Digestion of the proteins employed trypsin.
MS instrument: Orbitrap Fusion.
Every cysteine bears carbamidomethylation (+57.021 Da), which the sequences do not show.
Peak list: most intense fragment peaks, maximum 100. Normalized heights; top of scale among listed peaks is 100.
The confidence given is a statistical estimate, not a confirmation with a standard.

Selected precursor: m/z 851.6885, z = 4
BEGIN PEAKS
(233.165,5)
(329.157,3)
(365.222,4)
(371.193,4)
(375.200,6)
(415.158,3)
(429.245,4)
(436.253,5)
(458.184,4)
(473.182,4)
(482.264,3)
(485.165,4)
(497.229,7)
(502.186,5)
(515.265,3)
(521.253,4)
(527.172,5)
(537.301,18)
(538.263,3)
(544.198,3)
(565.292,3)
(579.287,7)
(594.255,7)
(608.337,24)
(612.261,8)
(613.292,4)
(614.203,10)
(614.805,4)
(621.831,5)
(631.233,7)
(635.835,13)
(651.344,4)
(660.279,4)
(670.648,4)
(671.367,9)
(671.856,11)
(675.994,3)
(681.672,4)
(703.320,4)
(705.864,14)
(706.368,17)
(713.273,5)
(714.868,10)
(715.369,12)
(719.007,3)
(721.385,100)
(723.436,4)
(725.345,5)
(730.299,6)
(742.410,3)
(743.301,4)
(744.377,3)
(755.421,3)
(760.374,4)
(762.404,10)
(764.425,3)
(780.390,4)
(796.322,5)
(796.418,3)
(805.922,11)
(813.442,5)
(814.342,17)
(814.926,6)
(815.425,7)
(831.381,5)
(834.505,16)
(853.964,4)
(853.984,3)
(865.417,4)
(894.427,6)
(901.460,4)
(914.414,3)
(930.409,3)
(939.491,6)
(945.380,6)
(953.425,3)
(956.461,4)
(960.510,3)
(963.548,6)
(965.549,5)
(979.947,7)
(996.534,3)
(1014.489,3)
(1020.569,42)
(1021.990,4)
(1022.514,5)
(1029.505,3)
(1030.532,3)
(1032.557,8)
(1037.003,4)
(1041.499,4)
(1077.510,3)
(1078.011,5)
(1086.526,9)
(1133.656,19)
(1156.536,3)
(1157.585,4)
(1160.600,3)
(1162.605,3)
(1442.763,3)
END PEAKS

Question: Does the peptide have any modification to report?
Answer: The answer is no.

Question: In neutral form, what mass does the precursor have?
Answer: Neutral mass: 3402.725 Da; formula: (m/z − 1.00728) × 4.

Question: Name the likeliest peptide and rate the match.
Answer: VVGSDSDKIQQIASISANNDEVIGELIATAFAK - 0.99

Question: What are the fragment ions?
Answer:
365.22	y3
436.25	y4
537.30	y5
608.34	y6
834.51	y8
963.55	y9
1020.57	y10
1133.66	y11
660.28	b7
901.46	b9
1029.51	b10
515.27	b10++
1157.59	b11
579.29	b11++
635.84	b12++
714.87	b14++
814.93	b16++
1021.99	b20++
1086.53	b21++
705.86	b14-H2O++
706.37	b14-NH3++
762.40	b15-H2O++
805.92	b16-H2O++
1077.51	b21-H2O++
1078.01	b21-NH3++
415.16	ANND internal
458.18	NDEV internal
715.37	b14++ isotope
815.43	b16++ isotope
Another precursor seems to contribute: FIPALEAFNYILYK (2+), giving b4 429.25, b7 742.41, y6 813.44, y7 960.51, y9 1160.60